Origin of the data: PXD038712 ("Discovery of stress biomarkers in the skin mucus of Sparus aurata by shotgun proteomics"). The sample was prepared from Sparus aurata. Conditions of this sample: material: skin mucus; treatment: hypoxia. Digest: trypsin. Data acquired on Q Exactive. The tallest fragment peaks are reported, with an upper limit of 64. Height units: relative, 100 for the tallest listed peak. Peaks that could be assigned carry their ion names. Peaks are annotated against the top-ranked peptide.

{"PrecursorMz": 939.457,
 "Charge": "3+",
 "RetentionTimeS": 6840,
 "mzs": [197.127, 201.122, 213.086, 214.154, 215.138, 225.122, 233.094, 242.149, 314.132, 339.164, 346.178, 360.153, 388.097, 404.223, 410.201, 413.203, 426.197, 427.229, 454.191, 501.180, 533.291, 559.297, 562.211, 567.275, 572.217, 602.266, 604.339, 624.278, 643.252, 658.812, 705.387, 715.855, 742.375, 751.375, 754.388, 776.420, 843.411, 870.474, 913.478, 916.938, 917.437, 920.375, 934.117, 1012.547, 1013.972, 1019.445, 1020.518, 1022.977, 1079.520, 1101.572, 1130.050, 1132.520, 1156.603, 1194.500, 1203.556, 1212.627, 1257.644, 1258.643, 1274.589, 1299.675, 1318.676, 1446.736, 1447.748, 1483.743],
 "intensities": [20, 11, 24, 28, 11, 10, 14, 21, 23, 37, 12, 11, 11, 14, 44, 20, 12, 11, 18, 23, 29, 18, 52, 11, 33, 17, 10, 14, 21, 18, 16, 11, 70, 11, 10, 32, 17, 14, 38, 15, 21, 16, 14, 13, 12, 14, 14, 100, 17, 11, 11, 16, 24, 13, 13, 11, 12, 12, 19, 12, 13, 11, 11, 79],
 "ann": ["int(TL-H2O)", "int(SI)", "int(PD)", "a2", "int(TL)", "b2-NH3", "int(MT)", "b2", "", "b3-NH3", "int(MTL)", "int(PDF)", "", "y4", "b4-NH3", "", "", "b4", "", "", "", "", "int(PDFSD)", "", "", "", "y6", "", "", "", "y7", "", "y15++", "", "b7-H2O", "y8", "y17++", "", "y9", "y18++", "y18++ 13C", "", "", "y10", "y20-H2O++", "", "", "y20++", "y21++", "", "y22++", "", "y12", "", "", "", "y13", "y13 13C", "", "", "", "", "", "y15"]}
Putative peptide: QLNAMTLPDFSDPETGSVHATSIAASR, 99%
Elemental formula: C119H190N34O43S; Calculated monoisotopic mass: 2815.3447 Da; Protein match: Tetratricopeptide repeat protein 7B (TTC7B, A0A671XLS7); Protein positions: 685-711; Protein's organism: Sparus aurata; Measured neutral mass: 2815.349 Da